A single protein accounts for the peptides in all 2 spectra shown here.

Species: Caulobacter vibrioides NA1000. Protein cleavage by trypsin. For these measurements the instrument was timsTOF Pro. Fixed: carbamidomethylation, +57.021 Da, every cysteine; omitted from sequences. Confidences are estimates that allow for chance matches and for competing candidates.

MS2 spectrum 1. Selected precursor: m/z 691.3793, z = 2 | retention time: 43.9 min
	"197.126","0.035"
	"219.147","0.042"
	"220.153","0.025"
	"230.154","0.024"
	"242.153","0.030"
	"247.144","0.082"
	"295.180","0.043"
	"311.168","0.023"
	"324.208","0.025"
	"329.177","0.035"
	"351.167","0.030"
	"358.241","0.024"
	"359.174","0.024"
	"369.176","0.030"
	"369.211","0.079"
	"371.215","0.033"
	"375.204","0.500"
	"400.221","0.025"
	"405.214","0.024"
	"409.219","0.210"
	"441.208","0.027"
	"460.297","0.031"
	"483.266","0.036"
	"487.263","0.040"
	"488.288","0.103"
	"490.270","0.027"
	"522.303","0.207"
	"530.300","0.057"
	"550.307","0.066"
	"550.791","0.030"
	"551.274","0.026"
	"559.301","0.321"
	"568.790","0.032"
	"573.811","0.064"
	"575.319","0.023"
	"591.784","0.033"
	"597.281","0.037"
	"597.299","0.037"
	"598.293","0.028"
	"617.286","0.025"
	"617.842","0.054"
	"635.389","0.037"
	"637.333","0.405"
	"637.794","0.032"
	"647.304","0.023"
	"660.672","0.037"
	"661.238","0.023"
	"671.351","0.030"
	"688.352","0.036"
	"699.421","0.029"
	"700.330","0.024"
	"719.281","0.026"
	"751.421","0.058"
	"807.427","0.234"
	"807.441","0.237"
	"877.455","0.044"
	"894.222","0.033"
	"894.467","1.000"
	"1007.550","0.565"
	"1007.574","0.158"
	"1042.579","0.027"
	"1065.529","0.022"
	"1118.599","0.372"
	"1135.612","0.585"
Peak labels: 409.219 y3; 522.303 y4; 637.333 y5; 807.441 y7; 894.467 y8; 1007.550 y9; 1135.612 y10; 617.842 y11++; 247.144 b2; 375.204 b3; 488.288 b4; 575.319 b5; 1118.599 y10-NH3; 559.301 y10-H2O++; 219.147 a2
Potential peptides:
1. FVQLSGLDLSFR, probability 0.99

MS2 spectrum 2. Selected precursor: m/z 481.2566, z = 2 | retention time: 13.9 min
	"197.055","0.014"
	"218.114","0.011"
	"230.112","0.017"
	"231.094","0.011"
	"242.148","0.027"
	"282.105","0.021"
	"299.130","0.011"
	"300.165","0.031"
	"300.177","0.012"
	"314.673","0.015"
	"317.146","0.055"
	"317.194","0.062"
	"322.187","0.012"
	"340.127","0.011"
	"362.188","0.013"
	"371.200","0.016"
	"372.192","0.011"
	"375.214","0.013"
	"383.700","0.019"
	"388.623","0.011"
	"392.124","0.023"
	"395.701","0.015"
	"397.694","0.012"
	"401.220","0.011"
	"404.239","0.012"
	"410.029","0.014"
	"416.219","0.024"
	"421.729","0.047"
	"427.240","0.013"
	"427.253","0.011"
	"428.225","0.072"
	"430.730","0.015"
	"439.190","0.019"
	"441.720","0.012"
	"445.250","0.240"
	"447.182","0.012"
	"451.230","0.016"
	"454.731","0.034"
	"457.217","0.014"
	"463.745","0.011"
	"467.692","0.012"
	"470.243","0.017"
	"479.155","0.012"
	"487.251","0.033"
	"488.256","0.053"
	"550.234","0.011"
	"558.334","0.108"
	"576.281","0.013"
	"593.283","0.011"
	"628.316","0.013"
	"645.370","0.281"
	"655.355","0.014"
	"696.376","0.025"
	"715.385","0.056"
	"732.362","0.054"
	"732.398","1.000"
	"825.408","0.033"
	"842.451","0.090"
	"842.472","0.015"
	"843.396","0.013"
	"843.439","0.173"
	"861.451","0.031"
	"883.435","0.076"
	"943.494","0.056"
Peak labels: 317.194 y3; 445.250 y4; 558.334 y5; 645.370 y6; 732.398 y7; 430.730 y8++; 230.112 b2; 317.146 b3; 300.165 y3-NH3; 427.240 y4-H2O; 428.225 y4-NH3; 314.673 y6-NH3++; 715.385 y7-NH3; 842.451 y8-H2O; 843.439 y8-NH3; 421.729 y8-H2O++; 299.130 b3-H2O; 242.148 int(LQ)
Potential peptides:
1. TQSSLQAAR, probability 0.99

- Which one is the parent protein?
  Pentapeptide repeat protein (CCNA_02342, A0A0H3CBU5).

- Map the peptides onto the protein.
  FVQLSGLDLSFR (42-53), TQSSLQAAR (360-368).

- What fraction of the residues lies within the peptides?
  Covered: 21 of 421 residues = 5%.